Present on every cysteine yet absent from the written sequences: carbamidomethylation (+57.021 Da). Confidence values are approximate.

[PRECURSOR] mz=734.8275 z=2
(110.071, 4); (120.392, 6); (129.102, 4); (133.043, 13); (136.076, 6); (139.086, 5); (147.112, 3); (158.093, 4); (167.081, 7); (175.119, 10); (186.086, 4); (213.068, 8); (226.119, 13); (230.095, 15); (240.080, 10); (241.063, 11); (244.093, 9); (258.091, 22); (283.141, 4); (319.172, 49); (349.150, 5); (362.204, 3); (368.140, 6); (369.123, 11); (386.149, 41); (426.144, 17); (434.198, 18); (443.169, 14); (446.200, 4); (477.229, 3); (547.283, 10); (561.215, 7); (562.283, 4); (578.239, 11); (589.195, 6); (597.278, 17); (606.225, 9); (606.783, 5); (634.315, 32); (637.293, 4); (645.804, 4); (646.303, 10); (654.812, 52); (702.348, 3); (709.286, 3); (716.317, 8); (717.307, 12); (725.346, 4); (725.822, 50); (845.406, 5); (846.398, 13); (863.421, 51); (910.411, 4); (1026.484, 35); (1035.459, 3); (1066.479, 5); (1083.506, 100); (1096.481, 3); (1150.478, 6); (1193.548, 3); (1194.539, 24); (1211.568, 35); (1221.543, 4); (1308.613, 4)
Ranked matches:
1. CPQGYQTSLDGSR (0.99)
Monoisotopic mass: 1467.6412 Da; Mass error: -0.5 ppm; Order not shown by the fragments: Q6-T7, G11-S12
Matched peaks: a1 (133.043), immonium Y (136.076), y1-NH3 (158.093), y1 (175.119), int QG (186.086), int PQ (226.119), a2 (230.095), b2-H2O (240.080), b2 (258.091), int PQG (283.141), y3 (319.172), int QGY (349.150), b3-H2O (368.140), b3-NH3 (369.123), b3 (386.149), b4-NH3 (426.144), y4 (434.198), b4 (443.169), int PQGY (446.200), y5 (547.283), y11-H2O^2+ (597.278), y6 (634.315), y12-H2O^2+ (645.804), y12-NH3^2+ (646.303), y12^2+ (654.812), precursor-H2O^2+ (725.822), y8-H2O (845.406), y8-NH3 (846.398), y8 (863.421), y9 (1026.484), b9 (1035.459), y10-NH3 (1066.479), y10 (1083.506), b10 (1150.478), y11-H2O (1193.548), y11-NH3 (1194.539), y11 (1211.568), y12 (1308.613)

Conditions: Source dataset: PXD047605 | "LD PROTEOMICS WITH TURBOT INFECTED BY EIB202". Species of origin: Scophthalmus maximus. Sample details: material: liver lipid droplets; time: 48 hours post-injection; treatment: PBS injection (control). Digestion protease: trypsin. Fragmentation by HCD; spectra measured on Q Exactive HF.